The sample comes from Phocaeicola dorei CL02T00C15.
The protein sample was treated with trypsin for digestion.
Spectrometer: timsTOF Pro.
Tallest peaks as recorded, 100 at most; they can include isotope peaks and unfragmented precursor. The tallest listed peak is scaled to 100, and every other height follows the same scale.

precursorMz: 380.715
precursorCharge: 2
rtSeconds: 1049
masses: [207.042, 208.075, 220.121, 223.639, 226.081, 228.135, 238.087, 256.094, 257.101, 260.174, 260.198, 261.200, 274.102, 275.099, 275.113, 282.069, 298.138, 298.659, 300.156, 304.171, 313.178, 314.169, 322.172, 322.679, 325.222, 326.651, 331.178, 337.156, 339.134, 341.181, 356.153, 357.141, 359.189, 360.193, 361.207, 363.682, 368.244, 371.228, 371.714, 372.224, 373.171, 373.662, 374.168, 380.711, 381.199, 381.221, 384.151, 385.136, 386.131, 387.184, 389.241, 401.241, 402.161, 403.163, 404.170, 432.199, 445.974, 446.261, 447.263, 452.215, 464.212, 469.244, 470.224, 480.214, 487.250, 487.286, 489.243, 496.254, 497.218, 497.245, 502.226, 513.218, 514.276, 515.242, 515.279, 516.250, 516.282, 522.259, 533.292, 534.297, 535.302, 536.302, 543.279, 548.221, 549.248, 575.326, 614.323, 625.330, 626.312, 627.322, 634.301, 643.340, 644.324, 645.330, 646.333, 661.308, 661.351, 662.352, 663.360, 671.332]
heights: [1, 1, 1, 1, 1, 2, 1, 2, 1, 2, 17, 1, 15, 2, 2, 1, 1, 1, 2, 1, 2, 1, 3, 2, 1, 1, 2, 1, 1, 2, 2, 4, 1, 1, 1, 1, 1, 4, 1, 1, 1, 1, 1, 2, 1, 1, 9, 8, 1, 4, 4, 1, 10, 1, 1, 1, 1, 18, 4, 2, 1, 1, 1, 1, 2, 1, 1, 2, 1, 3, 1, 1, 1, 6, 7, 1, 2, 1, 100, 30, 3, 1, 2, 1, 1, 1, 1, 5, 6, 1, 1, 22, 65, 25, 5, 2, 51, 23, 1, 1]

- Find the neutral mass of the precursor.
  759.415 Da [(m/z − 1.00728) × 2].

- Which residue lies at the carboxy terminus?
  Lysine, written K.

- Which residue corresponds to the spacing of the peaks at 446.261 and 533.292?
  The interval measures 87.031 and matches serine (S), residue mass 87.032.

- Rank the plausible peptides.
  VQSGELK - almost certain

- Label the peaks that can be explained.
  260.198 -> y(2); 389.241 -> y(3); 446.261 -> y(4); 533.292 -> y(5); 661.351 -> y(6); 331.178 -> y(6)++; 228.135 -> b(2); 614.323 -> b(6); 371.228 -> y(3)-H2O; 515.279 -> y(5)-H2O; 643.340 -> y(6)-H2O; 644.324 -> y(6)-NH3; 322.172 -> y(6)-H2O++; 298.138 -> b(3)-NH3; 371.714 -> precursor-H2O++; 380.711 -> precursor++; 256.094 -> int. SGE-H2O; 274.102 -> int. SGE; 300.156 -> int. GEL; 387.184 -> int. SGEL; 402.161 -> int. QSGE; 261.200 -> y(2) iso1; 403.163 -> int. QSGE iso1; 447.263 -> y(4) iso1; 516.282 -> y(5)-H2O iso1; 534.297 -> y(5) iso1; 535.302 -> y(5) iso2; 536.302 -> y(5) iso3; 645.330 -> y(6)-NH3 iso1; 646.333 -> y(6)-NH3 iso2; 662.352 -> y(6) iso1; 663.360 -> y(6) iso2

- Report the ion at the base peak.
  m/z: 533.292 | Ion: y(5) | Description: the last 5 residues (SGELK), charge 1+

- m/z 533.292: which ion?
  At m/z 533.292 the ion is y(5), which denotes the last 5 residues (SGELK), charge 1+.